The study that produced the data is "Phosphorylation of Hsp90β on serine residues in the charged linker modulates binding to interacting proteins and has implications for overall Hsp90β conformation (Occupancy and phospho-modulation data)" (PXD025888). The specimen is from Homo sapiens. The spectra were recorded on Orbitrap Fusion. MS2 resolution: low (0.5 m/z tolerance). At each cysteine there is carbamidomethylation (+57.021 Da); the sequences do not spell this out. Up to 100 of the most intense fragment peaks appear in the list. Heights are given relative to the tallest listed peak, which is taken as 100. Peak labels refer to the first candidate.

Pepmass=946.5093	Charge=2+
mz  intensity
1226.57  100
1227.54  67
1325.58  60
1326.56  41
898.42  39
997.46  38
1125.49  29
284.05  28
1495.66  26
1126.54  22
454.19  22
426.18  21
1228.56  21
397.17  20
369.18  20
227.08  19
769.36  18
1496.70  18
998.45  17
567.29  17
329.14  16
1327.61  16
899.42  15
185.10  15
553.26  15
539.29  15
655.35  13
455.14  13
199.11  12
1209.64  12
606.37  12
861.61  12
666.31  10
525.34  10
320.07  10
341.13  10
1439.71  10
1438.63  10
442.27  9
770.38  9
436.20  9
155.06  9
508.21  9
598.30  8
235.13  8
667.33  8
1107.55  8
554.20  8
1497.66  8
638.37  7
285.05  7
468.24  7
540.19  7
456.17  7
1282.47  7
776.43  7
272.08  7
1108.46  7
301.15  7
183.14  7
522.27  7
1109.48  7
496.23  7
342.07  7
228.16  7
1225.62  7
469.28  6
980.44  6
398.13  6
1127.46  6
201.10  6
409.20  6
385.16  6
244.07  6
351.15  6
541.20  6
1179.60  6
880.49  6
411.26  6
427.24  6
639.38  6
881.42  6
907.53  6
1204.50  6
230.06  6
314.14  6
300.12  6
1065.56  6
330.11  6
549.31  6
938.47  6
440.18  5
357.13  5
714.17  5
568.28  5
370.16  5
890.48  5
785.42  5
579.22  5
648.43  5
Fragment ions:
185.10  y_1 +R(+10)
272.08  y_2 +S
329.14  y_3 +G
442.27  y_4 +L
598.30  y_6 +GV
655.35  y_7 +G
769.36  y_8 +N
898.42  y_9 +E
997.46  y_10 +V
1125.49  y_11 +Q
1226.57  y_12 +T
1325.58  y_13 +V
1438.63  y_14 +L
1495.66  y_15 +G
861.61  y_17(2+) +PE
397.17  b_4
454.19  b_5 +G
567.29  b_6 +L
666.31  b_7 +V
880.49  y_9-18
980.44  y_10-17
1107.55  y_11-18
436.20  b_5-18
549.31  b_6-18
648.43  b_7-18
369.18  a_4
426.18  a_5
539.29  a_6
1209.64  a_12 or y_12-17
398.13  b_4 13C
568.28  b_6 13C
770.38  y_8 13C
899.42  y_9 13C
998.45  y_10 13C
1126.54  y_11 13C
1227.54  y_12 13C
1326.56  y_13 13C
1439.71  y_14 13C
1496.70  y_15 13C
What it could be:
1. IGPEGLVTQVENGGVLGSR(+10) [99%]
Mods: a heavy SILAC label on R19 | Molecular formula: C74[13C]6H136N20[15N]4O28 | Theoretical neutral mass: 1891.0039 Da | Precursor mass error: +0.1 ppm | Explained intensity: 62% | Source protein: Pyruvate kinase PKLR (PKLR, P30613) | Position in protein: 231-249 | Order not fixed by the main ion series: I1-G2, P3-E4, G14-V15